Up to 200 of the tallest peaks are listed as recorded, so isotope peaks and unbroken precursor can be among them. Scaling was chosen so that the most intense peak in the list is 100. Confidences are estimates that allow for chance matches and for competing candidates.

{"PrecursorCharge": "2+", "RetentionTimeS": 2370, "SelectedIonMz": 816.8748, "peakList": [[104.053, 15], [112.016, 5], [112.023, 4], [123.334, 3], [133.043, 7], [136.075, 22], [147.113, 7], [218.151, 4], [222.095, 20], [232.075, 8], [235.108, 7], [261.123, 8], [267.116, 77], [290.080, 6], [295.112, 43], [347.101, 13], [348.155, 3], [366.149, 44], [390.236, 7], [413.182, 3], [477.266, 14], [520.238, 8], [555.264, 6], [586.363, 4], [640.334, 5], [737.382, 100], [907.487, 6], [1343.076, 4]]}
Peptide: MYAAC[+57.0215]EGIPYSTAAK
ID confidence: near certain
Chemical formula: C71H109N17O23S2
Calculated mass: 1631.7324 Da
From protein: ATPase AAA (TPE_1947, S6A4G5)
Residues: 417-431
Precursor neutral mass: 1631.735 Da
Residues the ladder does not order: M1-Y2, A4-E6, G7-I8, T12-A13
Ion assignments: imm(M) at 104.053, imm(C(cam)) at 133.043, imm(Y) at 136.075, y1 at 147.113, y2 at 218.151, int. AC[+57.0215] at 232.075, int. YA at 235.108, int. PY at 261.123, a2 at 267.116, int. C[+57.0215]E at 290.080, b2 at 295.112, int. C[+57.0215]EG at 347.101, int. PYS at 348.155, b3 at 366.149, y4 at 390.236, y5 at 477.266, int. PYSTA at 520.238, y6 at 640.334, y7 at 737.382, y9 at 907.487

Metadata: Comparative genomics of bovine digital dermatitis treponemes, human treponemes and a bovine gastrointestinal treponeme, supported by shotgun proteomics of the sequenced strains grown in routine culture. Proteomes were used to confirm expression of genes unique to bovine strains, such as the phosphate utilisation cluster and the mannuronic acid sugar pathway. Experimental condition: organism: Treponema pedis; material: cell pellet. Peptides were generated by digestion with trypsin. The instrument in this experiment was Q Exactive.